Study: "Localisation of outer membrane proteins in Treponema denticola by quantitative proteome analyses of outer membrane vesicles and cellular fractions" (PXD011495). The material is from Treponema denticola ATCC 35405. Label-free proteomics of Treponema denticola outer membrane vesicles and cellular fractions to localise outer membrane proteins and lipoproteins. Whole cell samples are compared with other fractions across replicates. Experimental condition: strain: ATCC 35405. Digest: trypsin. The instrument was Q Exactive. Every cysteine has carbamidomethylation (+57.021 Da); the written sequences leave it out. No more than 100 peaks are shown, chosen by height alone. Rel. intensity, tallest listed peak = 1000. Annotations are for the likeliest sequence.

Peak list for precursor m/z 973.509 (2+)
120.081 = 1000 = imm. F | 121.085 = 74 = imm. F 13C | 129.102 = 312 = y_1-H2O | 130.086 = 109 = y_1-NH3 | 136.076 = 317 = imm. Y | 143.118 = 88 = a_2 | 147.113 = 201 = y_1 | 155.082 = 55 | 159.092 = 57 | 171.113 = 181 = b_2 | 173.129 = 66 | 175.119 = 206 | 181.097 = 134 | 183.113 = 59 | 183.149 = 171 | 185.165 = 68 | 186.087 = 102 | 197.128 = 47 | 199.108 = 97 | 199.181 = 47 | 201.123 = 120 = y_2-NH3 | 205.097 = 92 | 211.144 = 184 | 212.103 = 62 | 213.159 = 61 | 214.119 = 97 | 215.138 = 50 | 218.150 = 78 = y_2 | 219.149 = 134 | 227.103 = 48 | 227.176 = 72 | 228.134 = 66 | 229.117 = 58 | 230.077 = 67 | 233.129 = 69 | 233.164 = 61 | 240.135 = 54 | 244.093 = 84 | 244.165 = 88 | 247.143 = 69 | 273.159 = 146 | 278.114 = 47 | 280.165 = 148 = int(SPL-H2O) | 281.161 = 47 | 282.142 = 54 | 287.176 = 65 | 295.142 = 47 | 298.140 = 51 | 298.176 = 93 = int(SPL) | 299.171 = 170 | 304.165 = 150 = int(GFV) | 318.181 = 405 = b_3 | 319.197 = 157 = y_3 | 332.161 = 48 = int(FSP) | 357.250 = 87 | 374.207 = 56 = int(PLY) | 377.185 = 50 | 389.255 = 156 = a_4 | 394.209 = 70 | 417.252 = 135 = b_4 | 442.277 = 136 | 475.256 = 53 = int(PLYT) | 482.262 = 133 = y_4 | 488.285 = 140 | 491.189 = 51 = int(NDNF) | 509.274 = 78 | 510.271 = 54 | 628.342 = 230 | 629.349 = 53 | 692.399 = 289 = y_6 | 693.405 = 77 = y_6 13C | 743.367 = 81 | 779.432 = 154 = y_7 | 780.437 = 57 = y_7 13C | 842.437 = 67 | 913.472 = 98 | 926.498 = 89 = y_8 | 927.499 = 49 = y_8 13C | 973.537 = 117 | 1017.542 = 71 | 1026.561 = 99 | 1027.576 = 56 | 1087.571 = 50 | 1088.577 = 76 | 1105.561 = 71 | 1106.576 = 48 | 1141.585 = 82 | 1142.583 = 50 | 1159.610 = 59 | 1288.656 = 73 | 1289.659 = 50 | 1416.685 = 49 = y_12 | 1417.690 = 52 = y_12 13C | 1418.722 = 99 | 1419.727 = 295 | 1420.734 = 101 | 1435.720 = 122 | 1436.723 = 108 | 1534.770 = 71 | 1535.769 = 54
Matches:
1. IGFVINDNFFSPLYTAK 99%
Formula: C94H136N20O25 | Theoretical neutral mass: 1944.9985 Da | Share of listed intensity explained: 45% | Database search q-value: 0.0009 | Protein's organism: Treponema denticola | Neutral mass: 1945.003 Da | Order not fixed by the main ion series: I1-G2, N6-F9, P12-L13